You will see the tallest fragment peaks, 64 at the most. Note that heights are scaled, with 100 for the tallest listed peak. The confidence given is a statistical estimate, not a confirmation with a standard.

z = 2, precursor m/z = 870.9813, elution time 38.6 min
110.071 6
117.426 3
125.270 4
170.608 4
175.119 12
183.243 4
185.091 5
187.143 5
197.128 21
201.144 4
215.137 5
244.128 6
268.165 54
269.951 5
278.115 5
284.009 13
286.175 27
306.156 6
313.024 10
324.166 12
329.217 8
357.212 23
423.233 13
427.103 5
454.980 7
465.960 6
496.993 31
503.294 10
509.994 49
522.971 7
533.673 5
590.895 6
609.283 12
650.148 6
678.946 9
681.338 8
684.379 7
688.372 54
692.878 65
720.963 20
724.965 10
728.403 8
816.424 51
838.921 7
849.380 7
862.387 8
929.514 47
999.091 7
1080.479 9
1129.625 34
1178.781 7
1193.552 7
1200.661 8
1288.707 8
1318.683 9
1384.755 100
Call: LTAAPSASLLQGQSQIR
Est. probability: 0.99
Chemical formula: C74H129N23O25
Monoisotopic mass: 1739.9530 Da
Precursor mass error: -2.8 ppm
Intensity explained: 62%
From protein: Midnolin (MIDN, Q504T8)
Position in protein: 355-371
Species: Homo sapiens
Order not shown by the fragments: L1-T2, P5-S6, S8-L9, G12-Q13, S14-I16
Peak labels: 175.12 y1, 503.29 y4, 688.37 y6, 816.42 y7, 929.51 y8, 1129.63 y10, 1200.66 y11, 1384.76 y13, 692.88 y13++, 728.40 y14++, 215.14 b2, 286.18 b3, 357.21 b4, 684.38 y13-NH3++, 197.13 b2-H2O, 268.17 b3-H2O, 187.14 a2, 329.22 a4, 185.09 internal-PS, 244.13 internal-TAA

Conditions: Origin (species): Homo sapiens. Proteolysis: trypsin. The fragments were produced by HCD.